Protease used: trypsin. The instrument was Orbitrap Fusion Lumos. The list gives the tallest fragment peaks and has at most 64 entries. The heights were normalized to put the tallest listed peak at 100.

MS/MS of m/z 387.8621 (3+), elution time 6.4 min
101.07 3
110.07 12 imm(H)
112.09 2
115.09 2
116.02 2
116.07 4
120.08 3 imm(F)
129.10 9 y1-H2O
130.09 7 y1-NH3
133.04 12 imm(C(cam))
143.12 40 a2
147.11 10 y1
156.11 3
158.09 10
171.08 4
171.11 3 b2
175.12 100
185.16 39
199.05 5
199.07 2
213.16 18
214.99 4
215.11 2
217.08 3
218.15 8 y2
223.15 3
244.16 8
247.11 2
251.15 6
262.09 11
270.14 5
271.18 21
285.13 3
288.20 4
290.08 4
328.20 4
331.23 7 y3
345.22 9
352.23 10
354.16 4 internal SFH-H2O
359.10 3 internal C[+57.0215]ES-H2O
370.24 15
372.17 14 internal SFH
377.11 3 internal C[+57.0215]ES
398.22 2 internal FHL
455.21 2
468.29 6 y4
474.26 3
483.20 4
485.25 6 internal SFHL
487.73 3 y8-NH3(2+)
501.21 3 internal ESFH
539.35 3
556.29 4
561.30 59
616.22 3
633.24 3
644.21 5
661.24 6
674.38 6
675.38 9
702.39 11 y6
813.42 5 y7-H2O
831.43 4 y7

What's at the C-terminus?
K (lysine).

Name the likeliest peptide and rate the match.
- AVC[+57.0215]ESFHLAK, probability 0.99

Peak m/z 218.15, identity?
Ion: y2. m/z: 218.15. Corresponds to the last 2 residues (AK), charge 1+.